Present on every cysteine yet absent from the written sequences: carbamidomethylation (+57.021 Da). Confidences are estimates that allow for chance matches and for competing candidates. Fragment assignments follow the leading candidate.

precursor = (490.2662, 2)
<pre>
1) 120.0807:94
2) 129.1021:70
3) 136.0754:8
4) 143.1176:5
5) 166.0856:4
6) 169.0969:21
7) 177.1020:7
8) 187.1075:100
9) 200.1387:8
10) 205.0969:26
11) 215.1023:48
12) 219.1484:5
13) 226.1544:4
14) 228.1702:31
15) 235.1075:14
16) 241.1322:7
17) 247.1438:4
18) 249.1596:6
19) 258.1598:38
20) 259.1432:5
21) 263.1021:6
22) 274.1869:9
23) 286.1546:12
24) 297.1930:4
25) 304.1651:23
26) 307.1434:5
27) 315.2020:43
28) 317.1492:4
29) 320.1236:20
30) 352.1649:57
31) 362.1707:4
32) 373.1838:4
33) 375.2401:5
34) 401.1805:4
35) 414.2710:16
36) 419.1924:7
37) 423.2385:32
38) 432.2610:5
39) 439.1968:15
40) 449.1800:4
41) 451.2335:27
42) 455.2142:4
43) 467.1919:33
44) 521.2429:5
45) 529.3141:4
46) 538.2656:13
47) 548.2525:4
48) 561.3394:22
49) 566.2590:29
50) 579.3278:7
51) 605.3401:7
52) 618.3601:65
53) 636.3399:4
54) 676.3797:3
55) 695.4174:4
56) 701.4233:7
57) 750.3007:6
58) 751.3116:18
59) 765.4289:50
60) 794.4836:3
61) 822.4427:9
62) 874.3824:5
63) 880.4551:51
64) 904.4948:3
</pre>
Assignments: 120.0807 immonium F; 169.0969 y2-H2O; 177.1020 FG-CO internal; 187.1075 y2; 205.0969 FG internal; 215.1023 b2; 219.1484 FV-CO internal; 226.1544 KP internal; 228.1702 VK internal; 235.1075 DF-CO internal; 247.1438 FV internal; 263.1021 DF internal; 297.1930 y3-H2O; 304.1651 GFV internal; 315.2020 y3; 320.1236 DFG internal; 352.1649 FGF internal; 362.1707 b3; 375.2401 FVK internal; 401.1805 b4-H2O; 414.2710 y4; 419.1924 b4; 432.2610 GFVK internal; 451.2335 FGFV internal; 467.1919 DFGF internal; 538.2656 a5; 548.2525 b5-H2O; 561.3394 y5; 566.2590 b5; 618.3601 y6; 765.4289 y7; 880.4551 y8
Likeliest peptide: VDFGFVKPA
Confidence: 0.99
Alternatives: none found
Modifications: none; Molecular formula: C48H70N10O12; Calculated monoisotopic mass: 978.5175 Da; Error: +0.4 ppm; Backbone bonds with an ion: 7 of 8; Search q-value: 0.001; Precursor neutral mass: 978.518 Da; Peptide ends: one end was not made by the enzyme; Residues whose order the peaks leave open: P8-A9

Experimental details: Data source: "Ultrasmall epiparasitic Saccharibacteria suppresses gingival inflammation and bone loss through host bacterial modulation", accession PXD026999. Sample: Schaalia odontolytica. Recorded for this sample: material: cell wall; medium: brain heart infusion (BHI) broth; time: 24 h growth; extract: mutanolysin-released cell wall proteins. Cleaved with trypsin. Spectra were acquired on Orbitrap Fusion.